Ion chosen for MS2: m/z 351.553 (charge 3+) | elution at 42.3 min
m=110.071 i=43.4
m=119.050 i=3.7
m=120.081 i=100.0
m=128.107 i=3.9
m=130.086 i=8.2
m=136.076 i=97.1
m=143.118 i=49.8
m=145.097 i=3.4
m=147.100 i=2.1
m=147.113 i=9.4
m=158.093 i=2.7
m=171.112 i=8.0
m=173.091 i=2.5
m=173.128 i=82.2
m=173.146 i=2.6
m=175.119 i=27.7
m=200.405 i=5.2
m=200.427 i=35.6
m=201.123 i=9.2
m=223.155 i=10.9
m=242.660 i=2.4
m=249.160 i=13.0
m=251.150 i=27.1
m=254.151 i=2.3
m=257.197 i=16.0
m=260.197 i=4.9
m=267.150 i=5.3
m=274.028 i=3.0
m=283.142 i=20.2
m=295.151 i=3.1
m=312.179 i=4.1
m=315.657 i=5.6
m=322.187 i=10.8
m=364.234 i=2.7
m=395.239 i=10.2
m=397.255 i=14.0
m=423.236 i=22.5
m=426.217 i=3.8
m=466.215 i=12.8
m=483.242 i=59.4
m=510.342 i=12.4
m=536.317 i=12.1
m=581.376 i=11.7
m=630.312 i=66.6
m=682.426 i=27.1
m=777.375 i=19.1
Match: SLGITALHIK
Estimated probability: 99%
PTMs: none | Molecular formula: C48H85N13O13 | Monoisotopic mass: 1051.6390 Da | Bond coverage: 7 of 9 | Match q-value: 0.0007 | Protein match: 40S ribosomal protein S14 (Rps14, A0A7M6UPZ6) | Residues: 87-96 | Protein's organism: Apis mellifera | Neutral mass: 1051.637 Da
Peaks accounted for:
* 147.113 = y1+
* 260.197 = y2+
* 397.255 = y3+
* 510.342 = y4+
* 581.376 = y5+
* 682.426 = y6+
* 201.123 = b2+
* 130.086 = y1-NH3+
* 173.128 = a2+
* 322.187 = int. ALH
* 364.234 = int. LHI
* 423.236 = int. TALH
* 110.071 = imm H

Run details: The sample derives from Apis mellifera. enzyme=trypsin. MS/MS acquired on Q Exactive.